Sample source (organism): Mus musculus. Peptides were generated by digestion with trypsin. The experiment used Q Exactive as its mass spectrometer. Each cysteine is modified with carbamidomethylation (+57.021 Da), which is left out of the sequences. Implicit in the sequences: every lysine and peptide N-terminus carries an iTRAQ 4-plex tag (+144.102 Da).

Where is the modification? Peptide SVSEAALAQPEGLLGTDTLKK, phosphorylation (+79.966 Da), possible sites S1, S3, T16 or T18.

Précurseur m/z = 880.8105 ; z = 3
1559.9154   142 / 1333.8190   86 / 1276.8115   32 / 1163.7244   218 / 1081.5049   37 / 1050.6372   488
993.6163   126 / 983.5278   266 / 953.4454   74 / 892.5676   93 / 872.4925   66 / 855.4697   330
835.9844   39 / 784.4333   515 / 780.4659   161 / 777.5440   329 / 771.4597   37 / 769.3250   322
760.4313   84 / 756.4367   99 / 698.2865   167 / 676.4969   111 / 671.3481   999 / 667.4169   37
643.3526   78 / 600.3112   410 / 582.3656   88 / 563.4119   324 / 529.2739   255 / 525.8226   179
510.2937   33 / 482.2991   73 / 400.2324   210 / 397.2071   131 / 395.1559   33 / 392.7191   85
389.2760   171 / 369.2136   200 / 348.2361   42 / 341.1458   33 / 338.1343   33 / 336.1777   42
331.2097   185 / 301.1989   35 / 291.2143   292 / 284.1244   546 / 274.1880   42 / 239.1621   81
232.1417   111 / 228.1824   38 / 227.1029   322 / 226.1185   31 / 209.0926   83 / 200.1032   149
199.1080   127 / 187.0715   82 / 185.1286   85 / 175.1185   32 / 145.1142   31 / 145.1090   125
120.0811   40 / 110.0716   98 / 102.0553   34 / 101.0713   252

ion(s): b1 at 232.1417 and b2 at 331.2097 | fits: S3 | does not fit: S1. The modification must be on S3, not on T16, to fit b6 at 769.3250, y7 at 1050.6372 and y8 at 1163.7244. The observation of b6 at 769.3250, y4 at 777.5440 and y7 at 1050.6372 is consistent with S3 and inconsistent with T18. The peptide is SVS[+79.9663]EAALAQPEGLLGTDTLKK, with the modification on S3.

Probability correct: 99%
What each peak is: {"671.3481": "b6-H3PO4", "284.1244": "internal PEG", "784.4333": "b7-H3PO4", "1050.6372": "y7", "600.3112": "b5-H3PO4", "855.4697": "b8-H3PO4", "777.5440": "y4", "563.4119": "y2", "769.3250": "b6", "227.1029": "internal PE", "291.2143": "y1", "983.5278": "b9-H3PO4", "529.2739": "b4-H3PO4", "101.0713": "imm. Q", "1163.7244": "y8", "400.2324": "b3-H3PO4", "331.2097": "b2", "525.8226": "y7++", "389.2760": "y4++", "698.2865": "b5", "780.4659": "y12++", "200.1032": "internal AQ", "1559.9154": "y12", "397.2071": "internal PEGL", "199.1080": "internal PE-CO", "993.6163": "y6", "145.1090": "whole tag", "232.1417": "b1", "676.4969": "y3", "892.5676": "y5", "582.3656": "y8++", "1333.8190": "y10", "185.1286": "internal AL", "209.0926": "internal PE-H2O", "187.0715": "internal EG", "953.4454": "b8", "274.1880": "y1-NH3", "835.9844": "y13-NH3++", "667.4169": "y10++", "1081.5049": "b9", "771.4597": "y12-H2O++", "102.0553": "imm. E", "510.2937": "internal PEGLL", "1276.8115": "y9", "226.1185": "internal QP"}